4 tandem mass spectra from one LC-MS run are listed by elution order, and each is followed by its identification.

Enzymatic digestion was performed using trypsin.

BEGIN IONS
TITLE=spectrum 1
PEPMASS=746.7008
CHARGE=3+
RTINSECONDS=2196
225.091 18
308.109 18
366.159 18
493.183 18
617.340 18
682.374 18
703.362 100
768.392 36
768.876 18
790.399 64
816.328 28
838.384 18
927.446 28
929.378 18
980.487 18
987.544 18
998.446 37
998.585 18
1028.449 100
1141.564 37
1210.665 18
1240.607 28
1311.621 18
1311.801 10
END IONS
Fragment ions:
| m/z | ion |
|---|---|
| 703.36 | y6 |
| 790.40 | y7 |
| 927.45 | y8 |
| 998.45 | y9 |
| 1210.67 | y11 |
| 308.11 | b2 |
| 816.33 | b6 |
| 929.38 | b7 |
| 1028.45 | b8 |
| 1141.56 | b9 |
| 1240.61 | b10 |
| 1311.62 | b11 |
| 768.39 | b13^2 |
| 980.49 | y9-18 |
Top candidate: FC[Carbamidomethyl]QQHDIVIVAHSPLGTC[Carbamidomethyl]R
Est. probability: 99%
Molecular formula: C96H152N30O28S2

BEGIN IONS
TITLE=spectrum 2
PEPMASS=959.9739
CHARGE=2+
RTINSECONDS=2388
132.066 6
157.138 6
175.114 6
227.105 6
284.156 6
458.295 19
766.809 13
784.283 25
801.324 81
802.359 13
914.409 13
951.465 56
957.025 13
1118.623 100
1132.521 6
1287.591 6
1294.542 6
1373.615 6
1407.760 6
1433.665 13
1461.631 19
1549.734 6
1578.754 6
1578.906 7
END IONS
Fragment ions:
| m/z | ion |
|---|---|
| 175.11 | y1 |
| 458.30 | y4 |
| 1118.62 | y10 |
| 1578.75 | y14 |
| 801.32 | b7 |
| 1132.52 | b10 |
| 1461.63 | b13 |
| 766.81 | b14^2 |
| 784.28 | b7-17 |
| 951.47 | p-17^2 |
Top candidate: RPSANC[Carbamidomethyl]DPYAVTEAIVR
Est. probability: 90%
Molecular formula: C81H131N25O27S

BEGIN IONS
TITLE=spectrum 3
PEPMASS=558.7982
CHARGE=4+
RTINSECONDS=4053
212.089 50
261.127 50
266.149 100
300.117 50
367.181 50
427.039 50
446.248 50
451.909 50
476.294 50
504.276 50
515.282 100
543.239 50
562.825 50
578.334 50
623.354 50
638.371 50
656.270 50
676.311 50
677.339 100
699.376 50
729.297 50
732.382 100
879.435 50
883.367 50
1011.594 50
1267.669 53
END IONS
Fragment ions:
| m/z | ion |
|---|---|
| 543.24 | y5 |
| 515.28 | y9^2 |
| 677.34 | y12^2 |
| 451.91 | y12^3 |
| 504.28 | b4 |
| 732.38 | b6 |
| 879.44 | b7 |
| 562.83 | y10-18^2 |
Top candidate: FKLDLDFPNLPYLIDGSHK
Est. probability: 90%
Molecular formula: C106H158N24O29

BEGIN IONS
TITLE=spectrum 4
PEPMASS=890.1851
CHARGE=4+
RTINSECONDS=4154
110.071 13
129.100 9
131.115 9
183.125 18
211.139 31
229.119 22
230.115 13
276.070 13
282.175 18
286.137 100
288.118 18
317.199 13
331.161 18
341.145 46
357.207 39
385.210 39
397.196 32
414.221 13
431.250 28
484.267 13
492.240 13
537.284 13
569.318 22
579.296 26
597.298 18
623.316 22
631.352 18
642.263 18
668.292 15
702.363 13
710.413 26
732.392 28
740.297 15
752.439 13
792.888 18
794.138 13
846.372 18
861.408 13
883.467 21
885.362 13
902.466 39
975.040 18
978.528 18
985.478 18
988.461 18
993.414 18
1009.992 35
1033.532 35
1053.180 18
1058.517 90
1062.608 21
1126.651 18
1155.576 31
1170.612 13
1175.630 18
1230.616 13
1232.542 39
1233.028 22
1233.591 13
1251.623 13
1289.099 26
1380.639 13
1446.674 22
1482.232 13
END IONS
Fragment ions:
| m/z | ion |
|---|---|
| 431.25 | y4 |
| 631.35 | y6 |
| 732.39 | y7 |
| 902.47 | y9 |
| 1033.53 | y10 |
| 1170.61 | y11 |
| 792.89 | y14^2 |
| 1009.99 | y18^2 |
| 1232.54 | y22^2 |
| 1289.10 | y23^2 |
| 1446.67 | y26^2 |
| 1482.23 | y27^2 |
| 988.46 | y27^3 |
| 1058.52 | y29^3 |
| 286.14 | b3 |
| 385.21 | b4 |
| 414.22 | y4-17 |
| 1380.64 | y25-17^2 |
| 129.10 | a2 |
| 229.12 | internal EV |
| 276.07 | internal C[Carbamidomethyl]D |
| 288.12 | internal TDA |
| 110.07 | immonium H |
| 1233.03 | y22^2+i |
Top candidate: VGEVPLADSILC[Carbamidomethyl]DGLTDAFHNYHMGITAENVAK
Est. probability: 90%
Molecular formula: C155H241N41O51S2